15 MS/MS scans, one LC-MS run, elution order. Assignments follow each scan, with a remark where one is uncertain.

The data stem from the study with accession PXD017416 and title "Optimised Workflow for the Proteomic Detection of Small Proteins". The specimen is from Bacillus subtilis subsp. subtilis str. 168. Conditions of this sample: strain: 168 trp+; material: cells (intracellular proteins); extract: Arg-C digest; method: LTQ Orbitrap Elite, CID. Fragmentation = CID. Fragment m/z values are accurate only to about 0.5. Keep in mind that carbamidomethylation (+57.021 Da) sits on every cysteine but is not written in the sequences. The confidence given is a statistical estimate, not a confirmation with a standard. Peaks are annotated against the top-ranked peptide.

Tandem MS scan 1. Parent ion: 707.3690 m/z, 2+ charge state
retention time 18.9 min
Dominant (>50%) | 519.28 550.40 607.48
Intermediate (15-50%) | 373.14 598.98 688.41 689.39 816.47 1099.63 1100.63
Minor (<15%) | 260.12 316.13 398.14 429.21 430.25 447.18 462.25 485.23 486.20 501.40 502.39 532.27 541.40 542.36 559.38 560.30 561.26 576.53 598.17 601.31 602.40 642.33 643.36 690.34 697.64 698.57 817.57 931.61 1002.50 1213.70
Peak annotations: 550.40 -> y10++ | 607.48 -> y11++ | 816.47 -> y7 | 1099.63 -> y10 | 688.41 -> y6 | 1100.63 -> y10 13C | 931.61 -> y8 | 598.17 -> b6 | 817.57 -> y7 13C | 430.25 -> y4 | 559.38 -> y5 | 1002.50 -> y9 | 541.40 -> y5-H2O | 1213.70 -> y11
Call: SINPADKEEVVGR, 99%
Share of listed intensity explained: 54%
Backbone bonds with an ion: 8 of 12
From protein: 1-pyrroline-5-carboxylate dehydrogenase 2 (putC, P94391)

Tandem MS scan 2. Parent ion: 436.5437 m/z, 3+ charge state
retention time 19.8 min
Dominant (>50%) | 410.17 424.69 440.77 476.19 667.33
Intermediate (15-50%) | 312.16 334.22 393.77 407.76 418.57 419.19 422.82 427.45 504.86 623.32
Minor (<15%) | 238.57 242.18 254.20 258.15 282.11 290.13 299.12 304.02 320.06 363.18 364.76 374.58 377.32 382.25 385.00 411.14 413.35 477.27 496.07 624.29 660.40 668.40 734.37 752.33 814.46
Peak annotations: 476.19 -> y4 | 410.17 -> b4-H2O | 440.77 -> y7++ | 667.33 -> b6-H2O | 407.76 -> b7-H2O++ | 393.77 -> y10+++ | 623.32 -> y5 | 312.16 -> y5++ | 419.19 -> y3 | 504.86 -> y8++ | 334.22 -> b6-H2O++ | 477.27 -> y4 13C | 290.13 -> y2 | 374.58 -> y9+++ | 282.11 -> b3-H2O | 752.33 -> y6 | 238.57 -> y4++ | 411.14 -> b4-H2O 13C | 668.40 -> b6-H2O 13C | 814.46 -> b7-H2O | 624.29 -> y5 13C | 734.37 -> y6-H2O
Call: EGLQKEFGEDR, 99%
Share of listed intensity explained: 73%
Backbone bonds with an ion: 9 of 10
From protein: Pyruvate dehydrogenase E1 component subunit beta (pdhB, P21882)

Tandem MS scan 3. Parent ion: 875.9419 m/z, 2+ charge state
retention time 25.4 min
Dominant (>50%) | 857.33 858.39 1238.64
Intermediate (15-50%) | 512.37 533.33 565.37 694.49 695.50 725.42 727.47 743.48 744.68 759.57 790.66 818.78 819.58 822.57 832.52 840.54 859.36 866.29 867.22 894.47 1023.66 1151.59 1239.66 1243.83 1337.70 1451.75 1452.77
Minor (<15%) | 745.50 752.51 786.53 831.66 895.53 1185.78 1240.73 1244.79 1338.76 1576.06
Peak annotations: 1238.64 -> y10 | 1239.66 -> y10 13C | 694.49 -> y5 | 790.66 -> y13++ | 1023.66 -> y8 | 894.47 -> y7 | 1451.75 -> y12 | 727.47 -> b7 | 512.37 -> b5 | 565.37 -> y4 | 1151.59 -> y9 | 1452.77 -> y12 13C | 1337.70 -> y11 | 1185.78 -> b11 | 1338.76 -> y11 13C | 895.53 -> y7 13C
Call: IGKNVSQESIEQFDR with an M+1 precursor, 90%
Share of listed intensity explained: 37%
Backbone bonds with an ion: 9 of 14
From protein: Acetoin utilization protein AcuA (acuA, P39065)

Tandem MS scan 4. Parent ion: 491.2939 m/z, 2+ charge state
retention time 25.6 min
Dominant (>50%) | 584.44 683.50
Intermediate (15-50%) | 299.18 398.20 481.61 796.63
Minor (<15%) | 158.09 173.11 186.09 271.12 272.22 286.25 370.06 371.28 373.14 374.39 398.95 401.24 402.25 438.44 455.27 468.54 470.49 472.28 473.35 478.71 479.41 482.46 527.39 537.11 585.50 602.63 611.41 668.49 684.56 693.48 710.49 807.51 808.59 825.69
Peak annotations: 683.50 -> y7 | 584.44 -> y6 | 299.18 -> b3 | 398.20 -> b4 | 796.63 -> y8 | 807.51 -> b9 | 527.39 -> y5 | 272.22 -> y2 | 710.49 -> b8 | 371.28 -> y3 | 684.56 -> y7 13C | 611.41 -> b7 | 455.27 -> b5 | 585.50 -> y6 13C | 186.09 -> b2 | 470.49 -> y4 | 693.48 -> b8-NH3
Call: NAIVGGVVPR, 99%
Share of listed intensity explained: 72%
Backbone bonds with an ion: 8 of 9
From protein: Elongation factor G (fusA, P80868)

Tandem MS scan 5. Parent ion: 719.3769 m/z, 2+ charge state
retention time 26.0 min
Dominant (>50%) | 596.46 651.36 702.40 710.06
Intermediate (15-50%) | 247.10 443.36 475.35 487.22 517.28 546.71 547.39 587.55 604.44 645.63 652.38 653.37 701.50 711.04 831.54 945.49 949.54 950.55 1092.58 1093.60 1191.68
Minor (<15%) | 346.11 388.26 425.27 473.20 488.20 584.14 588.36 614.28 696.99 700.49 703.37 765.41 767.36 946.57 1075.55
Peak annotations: 596.46 -> y10++ | 710.06 -> p-H2O++ | 702.40 -> y6 | 1092.58 -> y9 | 945.49 -> y8 | 546.71 -> y9++ | 517.28 -> y4 | 475.35 -> b4-H2O | 1191.68 -> y10 | 831.54 -> y7 | 1093.60 -> y9 13C | 247.10 -> b2 | 946.57 -> y8 13C | 346.11 -> b3 | 703.37 -> y6 13C | 388.26 -> y3 | 765.41 -> a7 | 1075.55 -> y9-NH3 | 473.20 -> y8++
Call: FVVFNEGKEVNR, 99%
Share of listed intensity explained: 56%
Backbone bonds with an ion: 7 of 11
From protein: Thioredoxin-like protein YtpP (ytpP, O34357)

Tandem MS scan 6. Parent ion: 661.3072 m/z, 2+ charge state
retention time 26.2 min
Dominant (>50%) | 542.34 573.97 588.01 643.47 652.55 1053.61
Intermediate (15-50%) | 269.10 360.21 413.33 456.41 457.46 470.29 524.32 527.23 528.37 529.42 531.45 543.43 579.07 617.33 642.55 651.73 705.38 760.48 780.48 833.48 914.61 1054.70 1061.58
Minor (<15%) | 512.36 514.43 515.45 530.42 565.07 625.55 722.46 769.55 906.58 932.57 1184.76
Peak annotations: 588.01 -> b10++ | 542.34 -> b5 | 1053.61 -> y9 | 652.55 -> p-H2O++ | 543.43 -> b5 13C | 705.38 -> b6 | 269.10 -> b2 | 1061.58 -> b9 | 780.48 -> y6 | 531.45 -> b9++ | 1054.70 -> y9 13C | 524.32 -> b5-H2O | 833.48 -> b7 | 914.61 -> b8-H2O | 617.33 -> y5 | 932.57 -> b8 | 1184.76 -> y10
Call: HMGTDYKVEIE, 99%
Share of listed intensity explained: 54%
Backbone bonds with an ion: 8 of 10
From protein: Chaperone protein DnaK (dnaK, P17820)

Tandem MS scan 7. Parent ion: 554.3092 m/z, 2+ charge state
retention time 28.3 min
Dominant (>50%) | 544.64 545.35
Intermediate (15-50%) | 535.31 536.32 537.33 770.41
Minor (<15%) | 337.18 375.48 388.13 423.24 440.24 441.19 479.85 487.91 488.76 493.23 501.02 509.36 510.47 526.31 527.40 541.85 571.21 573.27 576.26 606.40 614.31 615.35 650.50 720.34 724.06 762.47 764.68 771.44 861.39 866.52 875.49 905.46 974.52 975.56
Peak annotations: 545.35 -> p-H2O++ | 537.33 -> y5 | 441.19 -> b4-NH3 | 905.46 -> a9 | 866.52 -> y8 | 571.21 -> b5 | 423.24 -> y4-NH3
Call: QLTDIPPAPR, 65%

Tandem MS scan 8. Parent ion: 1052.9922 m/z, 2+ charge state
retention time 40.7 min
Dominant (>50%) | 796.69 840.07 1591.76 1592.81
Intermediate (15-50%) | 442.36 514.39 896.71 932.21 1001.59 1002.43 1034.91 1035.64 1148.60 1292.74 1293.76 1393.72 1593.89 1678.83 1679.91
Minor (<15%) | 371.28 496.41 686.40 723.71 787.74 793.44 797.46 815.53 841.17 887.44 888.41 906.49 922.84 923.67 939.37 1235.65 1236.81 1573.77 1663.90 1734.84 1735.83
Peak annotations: 1591.76 -> y15 | 1592.81 -> y15 13C | 796.69 -> y15++ | 840.07 -> y16++ | 1678.83 -> y16 | 932.21 -> y18++ | 1292.74 -> y12 | 1679.91 -> y16 13C | 1001.59 -> y9 | 896.71 -> y17++ | 442.36 -> y4 | 1148.60 -> y10 | 1002.43 -> y9 13C | 1293.76 -> y12 13C | 1393.72 -> y13 | 514.39 -> b5 | 1734.84 -> b17 | 815.53 -> y7 | 496.41 -> b5-H2O | 1235.65 -> y11 | 371.28 -> y3 | 1735.83 -> b17 13C | 1573.77 -> y15-H2O | 1663.90 -> b16 | 686.40 -> y6 | 922.84 -> y18-H2O++
Call: EIALSPTTGSFGEEEN[+0.9840]APVR, 90%
Share of listed intensity explained: 80%
Backbone bonds with an ion: 13 of 19
From protein: Phosphomethylpyrimidine synthase (thiC, P45740)

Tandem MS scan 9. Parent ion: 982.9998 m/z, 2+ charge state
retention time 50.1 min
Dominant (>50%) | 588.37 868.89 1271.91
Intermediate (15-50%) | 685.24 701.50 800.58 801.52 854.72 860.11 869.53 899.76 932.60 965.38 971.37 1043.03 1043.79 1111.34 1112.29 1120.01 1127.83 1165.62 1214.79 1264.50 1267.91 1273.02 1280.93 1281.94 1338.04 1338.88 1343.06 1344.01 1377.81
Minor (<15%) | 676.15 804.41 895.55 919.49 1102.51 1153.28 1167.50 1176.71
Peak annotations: 588.37 -> y6 | 1271.91 -> y13 | 800.58 -> y8 | 701.50 -> y7 | 899.76 -> y9 | 1377.81 -> b13 | 1264.50 -> b12 | 1273.02 -> y13 13C | 1214.79 -> y12 | 1343.06 -> y14 | 1127.83 -> y11 | 1165.62 -> b11 | 1344.01 -> y14 13C | 676.15 -> b6-H2O
Call: NYEDTAGSDIVVITAGIAR, 90%
Share of listed intensity explained: 36%
Backbone bonds with an ion: 8 of 18
From protein: Malate dehydrogenase (mdh, P49814)

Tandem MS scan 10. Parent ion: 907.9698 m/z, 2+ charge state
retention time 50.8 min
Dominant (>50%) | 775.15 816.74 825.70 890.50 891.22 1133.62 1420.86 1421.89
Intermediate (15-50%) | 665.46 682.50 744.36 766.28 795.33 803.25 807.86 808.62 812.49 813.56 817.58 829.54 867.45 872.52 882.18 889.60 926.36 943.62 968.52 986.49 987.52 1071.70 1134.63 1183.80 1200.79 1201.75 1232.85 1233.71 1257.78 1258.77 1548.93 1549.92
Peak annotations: 825.70 -> b14++ | 1420.86 -> b12 | 1133.62 -> y9 | 775.15 -> b13++ | 1421.89 -> b12 13C | 1200.79 -> b10 | 986.49 -> y8 | 1134.63 -> y9 13C | 682.50 -> b6 | 872.52 -> y7 | 665.46 -> b6-NH3 | 744.36 -> y6 | 1201.75 -> b10 13C | 812.49 -> b7-NH3 | 987.52 -> y8 13C | 1071.70 -> b9 | 1549.92 -> b13 13C | 1257.78 -> b11 | 1548.93 -> b13 | 968.52 -> y8-H2O | 1183.80 -> b10-NH3 | 829.54 -> b7 | 943.62 -> b8
Call: ILLNEVFNKEGYQTF, 99%
Share of listed intensity explained: 62%
Backbone bonds with an ion: 9 of 14
From protein: Sporulation initiation phosphotransferase F (spo0F, P06628)

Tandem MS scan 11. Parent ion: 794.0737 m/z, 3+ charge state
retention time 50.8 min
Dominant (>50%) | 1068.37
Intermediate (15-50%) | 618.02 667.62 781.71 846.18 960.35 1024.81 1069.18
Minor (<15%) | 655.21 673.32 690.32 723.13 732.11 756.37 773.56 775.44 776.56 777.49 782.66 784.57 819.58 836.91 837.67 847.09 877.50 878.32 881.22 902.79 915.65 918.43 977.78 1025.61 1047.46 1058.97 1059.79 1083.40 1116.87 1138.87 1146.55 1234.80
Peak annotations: 1068.37 -> y20++ or b20++ | 1024.81 -> y19++ or y10 | 846.18 -> y16++ | 667.62 -> y13++ | 781.71 -> y15++ | 960.35 -> y18++ | 618.02 -> y12++ | 902.79 -> y17++ | 732.11 -> y14++ | 1234.80 -> y12 | 690.32 -> b6 | 918.43 -> b8 | 1146.55 -> b10 | 1047.46 -> b9
Call: NMSEDIEVEVPIHLTGEAIGVK, 90%
Share of listed intensity explained: 69%
Backbone bonds with an ion: 7 of 21
From protein: General stress protein Ctc (ctc, P14194)

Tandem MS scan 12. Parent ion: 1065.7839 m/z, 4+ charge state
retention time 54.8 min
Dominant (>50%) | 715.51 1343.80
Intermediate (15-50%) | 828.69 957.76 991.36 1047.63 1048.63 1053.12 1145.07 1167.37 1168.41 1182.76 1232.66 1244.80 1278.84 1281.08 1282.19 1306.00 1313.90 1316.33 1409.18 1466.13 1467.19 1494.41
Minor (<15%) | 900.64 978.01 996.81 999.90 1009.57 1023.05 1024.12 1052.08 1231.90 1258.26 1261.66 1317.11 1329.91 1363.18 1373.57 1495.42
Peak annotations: 1343.80 -> b38+++ | 715.51 -> y7 | 1306.00 -> b37+++ | 1494.41 -> b28++ | 957.76 -> y9 | 1053.12 -> b19++ | 1466.13 -> b27++ | 1282.19 -> b36+++ | 1316.33 -> b24++ | 828.69 -> y8 | 1329.91 -> y13 | 996.81 -> b28+++ | 1258.26 -> y35+++
Call: SNQGTCYNQRPIVSVGDEVVKGEILADGPSMELGELALGR with an M+1 precursor, 50%; alternatively SN[+0.9840]QGTCYNQRPIVSVGDEVVKGEILADGPSMELGELALGR, 10%; alternatively SNQ[+0.9840]GTCYNQRPIVSVGDEVVKGEILADGPSMELGELALGR, 10%; alternatively SNQGTCYNQ[+0.9840]RPIVSVGDEVVKGEILADGPSMELGELALGR, 10%

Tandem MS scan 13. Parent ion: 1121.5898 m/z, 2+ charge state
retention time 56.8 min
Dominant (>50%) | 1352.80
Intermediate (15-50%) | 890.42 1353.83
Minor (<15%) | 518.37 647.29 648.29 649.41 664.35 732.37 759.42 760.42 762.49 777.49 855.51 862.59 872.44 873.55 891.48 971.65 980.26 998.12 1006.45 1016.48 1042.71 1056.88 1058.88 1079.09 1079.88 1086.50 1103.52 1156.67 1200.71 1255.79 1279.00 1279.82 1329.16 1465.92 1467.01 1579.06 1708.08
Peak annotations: 1352.80 -> y13 | 1353.83 -> y13 13C | 890.42 -> b8 | 1465.92 -> y14 | 1042.71 -> y10 | 647.29 -> b6-NH3 | 1156.67 -> y11 | 1467.01 -> y14 13C | 777.49 -> b7 | 872.44 -> b8-H2O | 760.42 -> b7-NH3 | 759.42 -> b7-H2O | 1086.50 -> b10 | 1579.06 -> y15 | 1708.08 -> y16 | 862.59 -> a8 | 1200.71 -> b11 | 518.37 -> b5-NH3 | 891.48 -> b8 13C | 664.35 -> b6 | 1255.79 -> y12 | 648.29 -> b6-NH3 13C
Call: QDAGYEIIPVNPTIDEALGVK, 90%
Share of listed intensity explained: 81%
Backbone bonds with an ion: 7 of 20
From protein: Uncharacterized protein YneT (yneT, Q45065)

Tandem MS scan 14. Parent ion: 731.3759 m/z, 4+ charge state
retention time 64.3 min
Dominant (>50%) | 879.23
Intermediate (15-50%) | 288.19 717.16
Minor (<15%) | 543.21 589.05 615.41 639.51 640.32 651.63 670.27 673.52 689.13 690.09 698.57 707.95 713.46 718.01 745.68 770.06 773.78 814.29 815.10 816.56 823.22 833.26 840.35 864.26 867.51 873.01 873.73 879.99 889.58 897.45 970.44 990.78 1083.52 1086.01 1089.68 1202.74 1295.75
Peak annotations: 879.23 -> b23+++ | 288.19 -> y2 | 717.16 -> b12++ | 689.13 -> y12++ | 773.78 -> b13++ | 873.73 -> b15++ | 816.56 -> y21+++ | 615.41 -> y5 | 651.63 -> y17+++ | 823.22 -> b14++ | 1089.68 -> y19-H2O++ | 970.44 -> b8 | 1295.75 -> b11 | 589.05 -> y10++ | 867.51 -> y7 | 1202.74 -> b21++ | 707.95 -> b12-H2O++ | 745.68 -> y13++ | 1083.52 -> b9
Call: MTDQHLEDLIVHIVTPLVDHPDDIR with an M+1 precursor, 85%
Share of listed intensity explained: 67%
Backbone bonds with an ion: 12 of 24
From protein: RNA-binding protein KhpA (khpA, O31738)

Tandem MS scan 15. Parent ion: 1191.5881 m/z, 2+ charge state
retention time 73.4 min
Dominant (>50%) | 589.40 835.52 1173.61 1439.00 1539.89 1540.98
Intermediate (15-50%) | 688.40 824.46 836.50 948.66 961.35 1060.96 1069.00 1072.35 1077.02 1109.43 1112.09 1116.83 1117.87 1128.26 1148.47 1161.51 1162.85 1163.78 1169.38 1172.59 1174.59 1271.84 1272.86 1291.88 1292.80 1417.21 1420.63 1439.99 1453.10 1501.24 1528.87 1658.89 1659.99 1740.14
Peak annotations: 1539.89 -> y14 | 589.40 -> y6 | 1540.98 -> y14 13C | 1439.00 -> y13 | 835.52 -> y8 | 948.66 -> y9 | 1162.85 -> y11 | 1291.88 -> y12 | 688.40 -> y7 | 1292.80 -> y12 13C | 836.50 -> y8 13C | 1528.87 -> b15-H2O | 824.46 -> b9-H2O | 1163.78 -> y11 13C | 1439.99 -> y13 13C | 1740.14 -> y16
Call: LAAEAGETVTFEDVLFVGGDNVK with an M+1 precursor, 85%
Share of listed intensity explained: 49%
Backbone bonds with an ion: 9 of 22
From protein: Large ribosomal subunit protein bL21 (rplU, P26908)